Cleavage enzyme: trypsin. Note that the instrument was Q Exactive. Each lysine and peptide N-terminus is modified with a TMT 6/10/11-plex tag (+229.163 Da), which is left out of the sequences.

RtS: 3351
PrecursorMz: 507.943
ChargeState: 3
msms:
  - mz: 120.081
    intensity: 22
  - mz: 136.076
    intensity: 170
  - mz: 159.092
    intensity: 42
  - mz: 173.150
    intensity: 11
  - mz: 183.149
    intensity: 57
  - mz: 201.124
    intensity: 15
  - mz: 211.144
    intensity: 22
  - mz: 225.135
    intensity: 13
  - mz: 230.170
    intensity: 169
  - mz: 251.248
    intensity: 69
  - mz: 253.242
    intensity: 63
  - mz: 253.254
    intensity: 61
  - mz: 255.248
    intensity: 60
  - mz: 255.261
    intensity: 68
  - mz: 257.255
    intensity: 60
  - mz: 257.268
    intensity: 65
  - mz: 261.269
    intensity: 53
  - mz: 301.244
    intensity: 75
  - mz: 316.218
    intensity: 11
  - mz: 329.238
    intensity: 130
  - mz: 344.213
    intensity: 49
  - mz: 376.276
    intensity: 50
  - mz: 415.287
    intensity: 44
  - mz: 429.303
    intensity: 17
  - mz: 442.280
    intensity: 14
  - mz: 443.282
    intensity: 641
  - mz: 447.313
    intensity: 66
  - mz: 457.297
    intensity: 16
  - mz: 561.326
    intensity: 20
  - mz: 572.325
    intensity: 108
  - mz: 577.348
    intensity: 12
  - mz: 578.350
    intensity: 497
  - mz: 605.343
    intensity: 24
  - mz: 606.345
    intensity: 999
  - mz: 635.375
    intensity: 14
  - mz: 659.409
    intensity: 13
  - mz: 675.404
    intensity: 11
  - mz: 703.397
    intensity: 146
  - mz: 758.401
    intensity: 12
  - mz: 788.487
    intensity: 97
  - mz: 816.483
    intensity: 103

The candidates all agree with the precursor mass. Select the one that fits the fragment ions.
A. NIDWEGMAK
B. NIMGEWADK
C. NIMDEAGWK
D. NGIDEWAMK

A
b and y ions matched: 8 for A, 3 for B, 3 for C and 4 for D.

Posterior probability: 99%
Interpreted peaks:
ion	m/z
y1	376.276
y2	447.313
y3	578.350
y4	635.375
b1	344.213
b2	457.297
b3	572.325
b4	758.401
y3-NH3	561.326
a1	316.218
a2	429.303
imm. W	159.092
intact tag	230.170